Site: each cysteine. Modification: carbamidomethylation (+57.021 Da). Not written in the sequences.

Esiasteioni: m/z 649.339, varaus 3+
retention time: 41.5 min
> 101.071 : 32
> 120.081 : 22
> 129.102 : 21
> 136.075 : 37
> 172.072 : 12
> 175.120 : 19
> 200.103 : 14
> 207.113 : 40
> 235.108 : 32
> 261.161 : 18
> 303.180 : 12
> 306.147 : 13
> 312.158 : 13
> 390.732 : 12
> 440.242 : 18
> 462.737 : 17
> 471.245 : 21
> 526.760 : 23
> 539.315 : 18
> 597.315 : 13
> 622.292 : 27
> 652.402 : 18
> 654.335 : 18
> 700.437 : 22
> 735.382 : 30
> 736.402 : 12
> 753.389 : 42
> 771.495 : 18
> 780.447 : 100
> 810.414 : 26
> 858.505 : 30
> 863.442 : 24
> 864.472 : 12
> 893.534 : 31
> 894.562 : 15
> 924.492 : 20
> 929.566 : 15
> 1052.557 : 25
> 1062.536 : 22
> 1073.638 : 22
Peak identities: y(1) (175.120), y(2) (303.180), y(3) (440.242), y(4) (539.315), y(5) (652.402), y(7) (780.447), y(7)++ (390.732), y(8) (893.534), y(11)++ (597.315), b(6) (654.335), b(7) (753.389), b(8) (810.414), b(9)++ (462.737), b(7)-H2O (735.382), imm Q (101.071)
Proposed peptide: RPLDDGVGNQ[Deamidated]LGALVHQR (tentative, 45%); or RPLDDGVGNQLGALVHQR as its M+1 isotope (doubtful, 35%); or RPLDDGVGN[Deamidated]QLGALVHQR (doubtful, 10%)
Taxon: Homo sapiens
Neutral mass: 1944.995 Da

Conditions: The sample was sourced from Homo sapiens. Protein cleavage by trypsin. The spectra were recorded with HCD fragmentation.